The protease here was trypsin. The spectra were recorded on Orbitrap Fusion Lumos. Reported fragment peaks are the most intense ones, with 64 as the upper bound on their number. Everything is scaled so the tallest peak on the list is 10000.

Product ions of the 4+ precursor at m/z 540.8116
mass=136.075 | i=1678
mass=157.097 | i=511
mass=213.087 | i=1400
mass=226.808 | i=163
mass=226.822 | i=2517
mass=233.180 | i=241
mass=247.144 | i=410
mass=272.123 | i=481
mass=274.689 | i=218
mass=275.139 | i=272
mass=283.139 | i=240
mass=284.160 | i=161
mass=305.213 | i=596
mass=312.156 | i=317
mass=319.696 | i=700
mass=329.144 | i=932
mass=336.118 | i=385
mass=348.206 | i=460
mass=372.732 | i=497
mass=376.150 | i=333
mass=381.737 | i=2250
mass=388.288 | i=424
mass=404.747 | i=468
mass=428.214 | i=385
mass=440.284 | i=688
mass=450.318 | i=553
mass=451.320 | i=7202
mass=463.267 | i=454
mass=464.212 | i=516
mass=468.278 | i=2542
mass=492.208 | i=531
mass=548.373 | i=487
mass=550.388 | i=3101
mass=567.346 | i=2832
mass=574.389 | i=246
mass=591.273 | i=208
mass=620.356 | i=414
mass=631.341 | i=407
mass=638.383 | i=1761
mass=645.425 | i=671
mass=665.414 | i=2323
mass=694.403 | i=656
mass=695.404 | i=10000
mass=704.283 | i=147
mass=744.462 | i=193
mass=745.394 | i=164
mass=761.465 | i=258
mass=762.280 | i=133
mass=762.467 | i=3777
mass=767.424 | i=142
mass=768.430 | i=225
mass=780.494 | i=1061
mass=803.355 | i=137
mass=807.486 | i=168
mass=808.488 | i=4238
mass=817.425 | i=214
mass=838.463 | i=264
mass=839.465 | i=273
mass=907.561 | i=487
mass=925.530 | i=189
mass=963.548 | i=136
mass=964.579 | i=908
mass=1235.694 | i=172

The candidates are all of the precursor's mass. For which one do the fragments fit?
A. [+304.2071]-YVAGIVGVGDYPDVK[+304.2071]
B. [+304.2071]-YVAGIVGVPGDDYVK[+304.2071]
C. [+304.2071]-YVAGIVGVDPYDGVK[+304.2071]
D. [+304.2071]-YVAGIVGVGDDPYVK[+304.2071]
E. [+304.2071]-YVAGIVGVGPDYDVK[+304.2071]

[+304.2071]-YVAGIVGVGDYPDVK[+304.2071] (A).

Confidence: almost certain, 99%
Annotated peaks:
| m/z | ion |
|---|---|
| 695.404 | b4 |
| 451.320 | y1 |
| 808.488 | b5 |
| 762.467 | y4 |
| 550.388 | y2 |
| 567.346 | b2 |
| 468.278 | b1 |
| 665.414 | y3 |
| 381.737 | y4²⁺ |
| 638.383 | b3 |
| 136.075 | Y immonium |
| 213.087 | internal-PD |
| 780.494 | a5 |
| 329.144 | internal-GVGD |
| 964.579 | b7 |
| 440.284 | a1 |
| 305.213 | tag ion |
| 157.097 | internal-VG |
| 372.732 | y4-H2O²⁺ |
| 907.561 | b6 |
| 272.123 | internal-VGD |
| 463.267 | y5²⁺ |
| 336.118 | internal-GDY |
| 376.150 | internal-DYP |
| 312.156 | internal-PDV |
| 838.463 | y14-NH3²⁺ |
| 744.462 | y4-H2O |
| 925.530 | y5 |
| 1235.694 | b10 |